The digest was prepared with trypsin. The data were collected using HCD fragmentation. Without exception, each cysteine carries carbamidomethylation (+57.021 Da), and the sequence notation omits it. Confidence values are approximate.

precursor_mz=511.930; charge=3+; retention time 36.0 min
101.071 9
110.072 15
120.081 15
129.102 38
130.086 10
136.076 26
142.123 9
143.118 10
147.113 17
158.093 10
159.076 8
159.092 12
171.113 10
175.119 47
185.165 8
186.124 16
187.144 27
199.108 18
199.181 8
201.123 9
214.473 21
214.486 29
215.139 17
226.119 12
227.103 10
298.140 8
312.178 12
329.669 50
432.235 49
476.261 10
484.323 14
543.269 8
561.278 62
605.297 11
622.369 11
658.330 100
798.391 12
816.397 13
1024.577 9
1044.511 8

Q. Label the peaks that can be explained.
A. 658.330: y5, 561.278: y4, 329.669: y5++, 432.235: y3, 175.119: y1, 187.144: a2, 199.108: internal TP, 215.139: b2, 816.397: y7, 798.391: y7-H2O, 159.092: imm(W), 605.297: b5, 158.093: y1-NH3, 143.118: internal IG-CO, 227.103: internal PE, 171.113: internal IG, 1044.511: y9, 543.269: y4-H2O, 298.140: internal PEA, 159.076: internal GT

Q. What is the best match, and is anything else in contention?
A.
- LTM[Oxidation]KDIGTPEAWR, 0.99

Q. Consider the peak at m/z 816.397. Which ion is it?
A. The peak at m/z 816.397 belongs to y7, i.e. the last 7 residues (GTPEAWR), charge 1+.

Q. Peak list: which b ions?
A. b2 and b5.